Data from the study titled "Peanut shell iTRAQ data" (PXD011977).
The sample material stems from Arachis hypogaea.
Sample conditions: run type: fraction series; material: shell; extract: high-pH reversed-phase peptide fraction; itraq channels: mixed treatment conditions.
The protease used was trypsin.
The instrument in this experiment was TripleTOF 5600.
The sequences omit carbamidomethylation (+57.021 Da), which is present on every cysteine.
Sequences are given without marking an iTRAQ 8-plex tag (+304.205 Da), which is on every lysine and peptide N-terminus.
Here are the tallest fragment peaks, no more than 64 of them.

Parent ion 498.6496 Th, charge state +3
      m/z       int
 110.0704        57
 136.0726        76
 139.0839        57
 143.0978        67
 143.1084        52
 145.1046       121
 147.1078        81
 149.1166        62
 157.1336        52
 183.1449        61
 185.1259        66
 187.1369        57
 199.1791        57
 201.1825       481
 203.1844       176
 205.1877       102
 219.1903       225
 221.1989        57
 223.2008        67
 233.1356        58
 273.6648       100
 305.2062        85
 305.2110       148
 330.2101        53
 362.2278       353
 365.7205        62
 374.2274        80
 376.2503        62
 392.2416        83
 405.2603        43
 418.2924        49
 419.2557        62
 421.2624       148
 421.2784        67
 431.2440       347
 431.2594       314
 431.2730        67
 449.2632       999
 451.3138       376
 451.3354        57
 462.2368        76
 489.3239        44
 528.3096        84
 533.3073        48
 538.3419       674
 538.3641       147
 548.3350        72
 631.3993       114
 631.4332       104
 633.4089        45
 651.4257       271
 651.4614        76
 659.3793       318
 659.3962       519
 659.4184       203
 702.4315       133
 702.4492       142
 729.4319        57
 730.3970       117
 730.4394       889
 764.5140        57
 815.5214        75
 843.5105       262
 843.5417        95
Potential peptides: {"GSPLALLSK": 0.99}
PTMs: only the fixed ones | Formula: C54[13C]14H120N16[15N]2O18 | Error: -11.3 ppm | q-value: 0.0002 | Residues the ladder does not order: P3-L4
Marked peaks: 451.3138 = y1, 538.3419 = y2, 651.4257 = y3, 764.5140 = y4, 362.2278 = b1, 449.2632 = b2, 659.3962 = b4, 730.4394 = b5, 843.5105 = b6, 633.4089 = y3-H2O, 431.2594 = b2-H2O, 528.3096 = b3-H2O, 421.2784 = a2, 631.3993 = a4, 702.4315 = a5, 815.5214 = a6, 157.1336 = LA-CO internal, 185.1259 = LA internal, 305.2110 = tag ion